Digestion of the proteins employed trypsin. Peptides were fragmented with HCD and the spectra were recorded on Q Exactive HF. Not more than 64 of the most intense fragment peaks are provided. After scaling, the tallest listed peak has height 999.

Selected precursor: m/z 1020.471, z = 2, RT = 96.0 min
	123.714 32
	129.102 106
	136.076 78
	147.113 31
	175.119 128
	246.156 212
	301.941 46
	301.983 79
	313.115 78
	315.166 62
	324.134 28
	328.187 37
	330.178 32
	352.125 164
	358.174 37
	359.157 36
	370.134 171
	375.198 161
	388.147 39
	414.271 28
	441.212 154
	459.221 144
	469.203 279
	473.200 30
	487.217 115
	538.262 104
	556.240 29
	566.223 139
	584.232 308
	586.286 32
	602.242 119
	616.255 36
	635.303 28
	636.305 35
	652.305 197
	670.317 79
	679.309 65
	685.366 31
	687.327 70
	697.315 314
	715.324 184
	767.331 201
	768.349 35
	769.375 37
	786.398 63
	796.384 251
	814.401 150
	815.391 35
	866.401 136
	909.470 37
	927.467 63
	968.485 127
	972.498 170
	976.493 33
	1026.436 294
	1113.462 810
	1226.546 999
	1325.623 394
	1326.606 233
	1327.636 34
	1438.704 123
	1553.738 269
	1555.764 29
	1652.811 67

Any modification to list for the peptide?
Yes. To be listed: carbamidomethylation on C12.

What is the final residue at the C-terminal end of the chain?
It is arginine (R).

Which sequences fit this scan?
EGGSGVDLVLSC(cam)VDNYEAR
Probability correct: 0.99

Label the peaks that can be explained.
136.076 = immonium Y; 175.119 = y1; 246.156 = y2; 313.115 = b4-H2O; 328.187 = VDL internal; 358.174 = y3-NH3; 359.157 = SGVD internal; 370.134 = b5-H2O; 375.198 = y3; 388.147 = b5; 459.221 = a6; 469.203 = b6-H2O; 487.217 = b6; 538.262 = y4; 584.232 = b7-H2O; 602.242 = b7; 652.305 = y5; 687.327 = a8; 697.315 = b8-H2O; 715.324 = b8; 767.331 = y6; 768.349 = y13-H2O^2+; 786.398 = a9; 796.384 = b9-H2O; 814.401 = b9; 866.401 = y7; 909.470 = b10-H2O; 927.467 = b10; 1026.436 = y8; 1113.462 = y9; 1226.546 = y10; 1325.623 = y11; 1438.704 = y12; 1553.738 = y13; 1652.811 = y14